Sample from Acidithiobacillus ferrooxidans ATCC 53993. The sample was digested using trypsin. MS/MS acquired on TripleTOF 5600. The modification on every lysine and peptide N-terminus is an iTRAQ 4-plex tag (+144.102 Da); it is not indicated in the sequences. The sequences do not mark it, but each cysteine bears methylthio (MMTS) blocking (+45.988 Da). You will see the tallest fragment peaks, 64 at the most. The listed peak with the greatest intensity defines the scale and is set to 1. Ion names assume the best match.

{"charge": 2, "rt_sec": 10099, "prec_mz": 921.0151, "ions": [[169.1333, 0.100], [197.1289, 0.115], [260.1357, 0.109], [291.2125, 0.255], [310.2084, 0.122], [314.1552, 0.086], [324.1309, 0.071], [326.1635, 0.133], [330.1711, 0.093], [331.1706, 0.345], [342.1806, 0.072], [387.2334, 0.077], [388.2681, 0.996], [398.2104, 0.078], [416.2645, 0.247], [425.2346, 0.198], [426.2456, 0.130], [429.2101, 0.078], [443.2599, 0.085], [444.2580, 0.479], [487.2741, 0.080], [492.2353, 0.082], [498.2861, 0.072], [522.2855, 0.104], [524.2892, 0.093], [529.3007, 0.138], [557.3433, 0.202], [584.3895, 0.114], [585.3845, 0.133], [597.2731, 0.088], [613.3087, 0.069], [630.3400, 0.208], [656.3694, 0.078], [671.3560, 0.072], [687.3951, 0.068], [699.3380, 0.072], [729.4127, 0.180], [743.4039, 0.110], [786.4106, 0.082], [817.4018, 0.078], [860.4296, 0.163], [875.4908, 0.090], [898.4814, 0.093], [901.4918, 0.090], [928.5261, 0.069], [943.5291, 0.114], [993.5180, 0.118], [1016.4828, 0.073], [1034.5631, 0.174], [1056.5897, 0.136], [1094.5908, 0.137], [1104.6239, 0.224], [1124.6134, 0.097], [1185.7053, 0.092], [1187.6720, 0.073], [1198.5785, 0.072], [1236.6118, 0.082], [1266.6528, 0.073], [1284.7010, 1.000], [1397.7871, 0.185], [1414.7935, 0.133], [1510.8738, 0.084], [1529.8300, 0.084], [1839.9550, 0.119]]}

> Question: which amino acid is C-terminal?
R, that is, arginine.

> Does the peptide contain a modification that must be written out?
None.

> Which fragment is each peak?
mz,ion
630.3400,y6
743.4039,y7
943.5291,y9
1187.6720,y11
1284.7010,y12
1397.7871,y13
1510.8738,y14
260.1357,b1
331.1706,b2
444.2580,b3
557.3433,b4
613.3087,y6-NH3
426.2456,b3-H2O
416.2645,a3

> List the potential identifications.
DAILPMLTVLAAAQNR
ID confidence: 0.99
Lower-ranked matches: n/a

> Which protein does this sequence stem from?
Phosphomannomutase (DN052_02270, A0A2W1KKL4), residues 351 to 366.

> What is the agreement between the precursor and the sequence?
The m/z should be 921.0254 in theory, so the error is -11.2 ppm.

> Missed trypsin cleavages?
It has none.

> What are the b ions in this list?
b1, b2, b3 and b4.